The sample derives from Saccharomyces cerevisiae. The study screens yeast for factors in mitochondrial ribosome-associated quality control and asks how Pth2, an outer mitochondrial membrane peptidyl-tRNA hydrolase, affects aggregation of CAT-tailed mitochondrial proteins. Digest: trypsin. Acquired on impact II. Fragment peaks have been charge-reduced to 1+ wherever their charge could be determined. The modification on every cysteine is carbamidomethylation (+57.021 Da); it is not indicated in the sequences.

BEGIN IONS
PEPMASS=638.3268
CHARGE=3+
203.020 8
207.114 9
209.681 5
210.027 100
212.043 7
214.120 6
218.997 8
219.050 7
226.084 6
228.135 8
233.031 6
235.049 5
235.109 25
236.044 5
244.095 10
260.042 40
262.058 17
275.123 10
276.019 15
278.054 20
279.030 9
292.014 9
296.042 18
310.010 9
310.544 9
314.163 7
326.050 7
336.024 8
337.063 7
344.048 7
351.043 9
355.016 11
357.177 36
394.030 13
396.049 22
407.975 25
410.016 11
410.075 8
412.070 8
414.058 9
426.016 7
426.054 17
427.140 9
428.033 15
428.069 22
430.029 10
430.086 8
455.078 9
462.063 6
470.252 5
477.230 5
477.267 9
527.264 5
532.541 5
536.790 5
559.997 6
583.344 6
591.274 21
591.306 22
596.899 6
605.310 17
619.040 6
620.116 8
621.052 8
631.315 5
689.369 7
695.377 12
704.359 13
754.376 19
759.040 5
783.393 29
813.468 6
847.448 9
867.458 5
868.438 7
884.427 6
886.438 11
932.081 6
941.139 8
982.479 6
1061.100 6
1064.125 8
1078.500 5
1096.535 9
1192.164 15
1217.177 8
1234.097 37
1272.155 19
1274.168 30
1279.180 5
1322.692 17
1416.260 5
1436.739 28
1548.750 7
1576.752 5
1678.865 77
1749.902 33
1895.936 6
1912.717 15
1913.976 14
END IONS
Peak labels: [(1678.865, "y14+"), (357.177, "int(IEN)"), (1749.902, "y15+"), (783.393, "y13++"), (1436.739, "y12+"), (235.109, "b2+"), (591.306, "y5+"), (591.274, "b5+"), (754.376, "y6+"), (1322.692, "y11+"), (605.310, "y10++"), (704.359, "b6+"), (1096.535, "y9+"), (477.267, "y4+"), (207.114, "a2+"), (1548.750, "y13-NH3+"), (982.479, "y8+"), (867.458, "y7+"), (1078.500, "y9-H2O+"), (477.230, "b4+")]
Candidate: YAIENILNDLYNSDKK [0.99]
PTMs: none
Molecular formula: C85H133N21O29
Precursor error: +0.4 ppm
Share of listed intensity explained: 30%
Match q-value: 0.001
From protein: Bifunctional protein GAL10 (GAL10, P04397)
Protein positions: 168-183
Protein's organism: Saccharomyces cerevisiae